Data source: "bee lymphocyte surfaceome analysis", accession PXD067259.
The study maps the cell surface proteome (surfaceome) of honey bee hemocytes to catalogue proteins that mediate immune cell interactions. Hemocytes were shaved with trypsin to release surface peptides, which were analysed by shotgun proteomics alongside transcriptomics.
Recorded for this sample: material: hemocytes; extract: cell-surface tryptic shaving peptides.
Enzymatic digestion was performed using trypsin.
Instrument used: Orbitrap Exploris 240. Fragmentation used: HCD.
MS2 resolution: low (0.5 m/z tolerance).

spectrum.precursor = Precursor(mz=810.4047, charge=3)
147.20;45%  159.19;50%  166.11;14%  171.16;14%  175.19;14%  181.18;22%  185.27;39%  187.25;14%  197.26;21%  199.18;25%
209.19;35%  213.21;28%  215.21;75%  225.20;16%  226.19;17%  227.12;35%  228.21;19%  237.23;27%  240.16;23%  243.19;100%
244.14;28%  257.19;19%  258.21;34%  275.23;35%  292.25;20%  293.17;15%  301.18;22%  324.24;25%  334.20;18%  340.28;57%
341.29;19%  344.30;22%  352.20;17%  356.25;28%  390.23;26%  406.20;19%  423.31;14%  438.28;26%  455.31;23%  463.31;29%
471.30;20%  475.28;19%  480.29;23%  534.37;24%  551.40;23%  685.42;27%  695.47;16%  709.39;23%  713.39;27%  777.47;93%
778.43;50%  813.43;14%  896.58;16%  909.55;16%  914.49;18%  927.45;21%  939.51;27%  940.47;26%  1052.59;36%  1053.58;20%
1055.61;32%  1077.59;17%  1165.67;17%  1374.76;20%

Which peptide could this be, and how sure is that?
* ELFWHVDQPTVYHPELYQK (firm, 99%)

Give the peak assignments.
[(147.20, "y1"), (159.19, "imm. W"), (215.21, "a2"), (225.20, "b2-H2O"), (243.19, "b2"), (257.19, "y2-H2O"), (258.21, "y2-NH3"), (275.23, "y2"), (390.23, "b3"), (438.28, "y3"), (534.37, "y4-NH3"), (551.40, "y4"), (685.42, "a5"), (695.47, "b5-H2O"), (713.39, "b5"), (777.47, "y6"), (778.43, "y6 isotope"), (896.58, "y7-H2O"), (909.55, "b7-H2O"), (914.49, "y7"), (927.45, "b7"), (1055.61, "b8"), (1077.59, "y8"), (1374.76, "y11")]

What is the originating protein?
Hexamerin 70b (Hex70b, Q6J4Q1), residues 40 to 58.

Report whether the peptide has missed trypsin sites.
Zero.